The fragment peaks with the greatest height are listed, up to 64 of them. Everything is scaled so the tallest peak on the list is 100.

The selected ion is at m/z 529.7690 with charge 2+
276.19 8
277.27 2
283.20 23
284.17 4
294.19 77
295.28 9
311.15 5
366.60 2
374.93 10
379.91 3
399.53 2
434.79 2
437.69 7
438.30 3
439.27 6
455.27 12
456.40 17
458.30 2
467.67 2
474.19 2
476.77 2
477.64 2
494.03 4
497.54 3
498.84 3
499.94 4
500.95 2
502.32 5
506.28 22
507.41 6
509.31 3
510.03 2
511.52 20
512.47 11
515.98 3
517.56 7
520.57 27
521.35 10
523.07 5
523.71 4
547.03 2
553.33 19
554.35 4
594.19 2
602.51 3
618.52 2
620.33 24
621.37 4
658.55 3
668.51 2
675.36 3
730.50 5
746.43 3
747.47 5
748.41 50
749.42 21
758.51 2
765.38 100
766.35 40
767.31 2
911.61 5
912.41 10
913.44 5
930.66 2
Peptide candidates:
1) FYKNPDFK - very high
Molecular formula: C52H71N11O13 | Monoisotopic mass: 1057.5233 Da | Share of listed intensity explained: 74% | Bonds covered: 6 of 7 | Protein's organism: Staphylococcus aureus | Stretches of unproven order: P5-D6
Interpreted peaks: 276.19 y2-H2O, 283.20 a2, 294.19 y2, 311.15 b2, 374.93 y6++, 439.27 b3, 456.40 y7++, 506.28 y4, 507.41 y4 iso1, 520.57 prec-H2O++, 553.33 b4, 554.35 b4 iso1, 620.33 y5, 621.37 y5 iso1, 730.50 y6-H2O, 748.41 y6, 749.42 y6 iso1, 765.38 b6, 766.35 b6 iso1, 911.61 y7, 912.41 b7, 913.44 b7 iso1

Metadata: The sample under study is from Staphylococcus aureus. Sample conditions: genotype: srtA deletion; treatment: albumin bait; extract: albumin pull-down. For digestion, trypsin was used. Acquisition: CID on LTQ Orbitrap Elite. The fragment scans are low resolution (about ±0.5 m/z).